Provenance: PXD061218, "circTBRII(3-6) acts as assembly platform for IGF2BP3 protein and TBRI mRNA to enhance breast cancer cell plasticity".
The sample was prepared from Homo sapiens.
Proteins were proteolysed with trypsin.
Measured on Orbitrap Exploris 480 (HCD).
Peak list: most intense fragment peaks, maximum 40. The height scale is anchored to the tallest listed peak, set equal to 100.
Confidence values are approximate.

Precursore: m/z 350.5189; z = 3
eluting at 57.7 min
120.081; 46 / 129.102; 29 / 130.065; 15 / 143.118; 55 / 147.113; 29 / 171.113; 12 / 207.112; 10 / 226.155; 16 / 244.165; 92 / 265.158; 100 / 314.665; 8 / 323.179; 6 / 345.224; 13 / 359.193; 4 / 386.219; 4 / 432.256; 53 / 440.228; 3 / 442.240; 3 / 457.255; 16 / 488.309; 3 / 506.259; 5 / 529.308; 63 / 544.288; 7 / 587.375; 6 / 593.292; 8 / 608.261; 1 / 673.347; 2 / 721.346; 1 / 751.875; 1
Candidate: KAWASFDPK
Est. probability: 99%
Modified residues: none
Monoisotopic mass: 1048.5342 Da
Cleavages seen: 6 of 8
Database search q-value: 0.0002
Protein: CST complex subunit CTC1 (CTC1, Q2NKJ3)
Observed mass: 1048.535 Da
Order taken from the database: K1-W3
Ions assigned: 120.081 [Imm-F]; 129.102 [y1-H2O]; 147.113 [y1]; 226.155 [y2-H2O]; 244.165 [y2]; 359.193 [y3]; 386.219 [b3]; 440.228 [b4-NH3]; 457.255 [b4]; 506.259 [y4]; 544.288 [b5]; 593.292 [y5]; 673.347 [b6-H2O]